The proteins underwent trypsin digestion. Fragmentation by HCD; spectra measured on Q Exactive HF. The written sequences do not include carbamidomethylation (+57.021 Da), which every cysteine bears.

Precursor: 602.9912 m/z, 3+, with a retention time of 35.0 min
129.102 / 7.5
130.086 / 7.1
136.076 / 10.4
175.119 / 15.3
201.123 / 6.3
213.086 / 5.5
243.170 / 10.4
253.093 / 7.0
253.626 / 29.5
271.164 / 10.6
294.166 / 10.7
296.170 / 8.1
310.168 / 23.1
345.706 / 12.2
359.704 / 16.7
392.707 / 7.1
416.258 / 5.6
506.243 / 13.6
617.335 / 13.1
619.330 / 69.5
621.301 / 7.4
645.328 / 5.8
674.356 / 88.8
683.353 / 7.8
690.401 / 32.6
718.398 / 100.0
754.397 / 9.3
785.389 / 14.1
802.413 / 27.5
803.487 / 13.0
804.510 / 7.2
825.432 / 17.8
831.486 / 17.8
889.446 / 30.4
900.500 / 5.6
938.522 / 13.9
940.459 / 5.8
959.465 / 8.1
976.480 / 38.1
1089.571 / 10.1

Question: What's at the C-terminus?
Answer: Residue: arginine (R).

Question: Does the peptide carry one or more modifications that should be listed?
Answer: No.

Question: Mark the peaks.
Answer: 175.119 [y1] | 201.123 [IS internal] | 213.086 [PD internal] | 253.626 [b4++] | 294.166 [b2] | 310.168 [b5++] | 359.704 [b6++] | 392.707 [y7-H2O++] | 416.258 [y3] | 506.243 [b4] | 617.335 [y5] | 619.330 [b5] | 674.356 [y6] | 690.401 [a6] | 718.398 [b6] | 785.389 [y7-NH3] | 802.413 [y7] | 803.487 [a7] | 831.486 [b7] | 889.446 [y8] | 900.500 [b8-H2O] | 976.480 [y9] | 1089.571 [y10]

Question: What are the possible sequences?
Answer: RHPDLVISSQGSNQLR
Probability: 99%

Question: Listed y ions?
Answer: y1, y3, y5, y6, y7, y8, y9 and y10.

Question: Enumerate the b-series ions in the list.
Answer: b2, b4, b5, b6 and b7.